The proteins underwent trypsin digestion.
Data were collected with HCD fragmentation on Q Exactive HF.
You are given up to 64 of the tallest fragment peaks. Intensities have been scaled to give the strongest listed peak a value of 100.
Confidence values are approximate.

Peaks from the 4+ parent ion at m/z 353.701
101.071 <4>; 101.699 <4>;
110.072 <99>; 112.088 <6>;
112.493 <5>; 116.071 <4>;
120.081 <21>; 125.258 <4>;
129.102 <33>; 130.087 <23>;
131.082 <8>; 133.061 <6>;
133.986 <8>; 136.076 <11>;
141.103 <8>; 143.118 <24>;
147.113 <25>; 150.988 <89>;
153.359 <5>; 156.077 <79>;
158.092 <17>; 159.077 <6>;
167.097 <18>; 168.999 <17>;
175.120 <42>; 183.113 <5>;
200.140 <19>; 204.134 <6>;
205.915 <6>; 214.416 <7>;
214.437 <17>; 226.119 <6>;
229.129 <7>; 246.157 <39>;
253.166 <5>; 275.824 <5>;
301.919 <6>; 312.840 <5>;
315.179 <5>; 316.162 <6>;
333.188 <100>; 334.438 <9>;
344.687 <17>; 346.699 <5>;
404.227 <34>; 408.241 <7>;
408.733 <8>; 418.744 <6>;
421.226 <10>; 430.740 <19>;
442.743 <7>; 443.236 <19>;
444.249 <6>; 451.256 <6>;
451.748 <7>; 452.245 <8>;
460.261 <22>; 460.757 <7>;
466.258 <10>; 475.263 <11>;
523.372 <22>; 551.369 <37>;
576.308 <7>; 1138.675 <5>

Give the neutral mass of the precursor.
Applying (m/z − 1.00728) × 4 yields 1410.775 Da.

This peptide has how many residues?
Residue count: 13.

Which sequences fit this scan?
NLLRTHTTAASAR
ID confidence: near certain, 99%
Other possibilities: none

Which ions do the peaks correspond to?
- 110.072: Imm-H
- 112.088: Imm-R-NH3
- 158.092: y_1-NH3
- 167.097: y_3²⁺
- 175.120: y_1
- 200.140: a_2
- 229.129: y_2-NH3
- 246.157: y_2
- 315.179: y_3-H2O
- 316.162: y_3-NH3
- 333.188: y_3
- 404.227: y_4
- 418.744: b_7²⁺
- 460.261: b_8-H2O²⁺
- 460.757: b_8-NH3²⁺
- 475.263: y_5
- 576.308: y_6

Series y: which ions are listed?
y1, y2, y3, y4, y5 and y6.

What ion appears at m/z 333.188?
m/z 333.188 is assigned as y_3, that is, the last 3 residues (SAR), charge 1+.

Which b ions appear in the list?
b7.

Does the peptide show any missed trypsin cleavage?
The enzyme failed to cut after R4, giving a count of 1.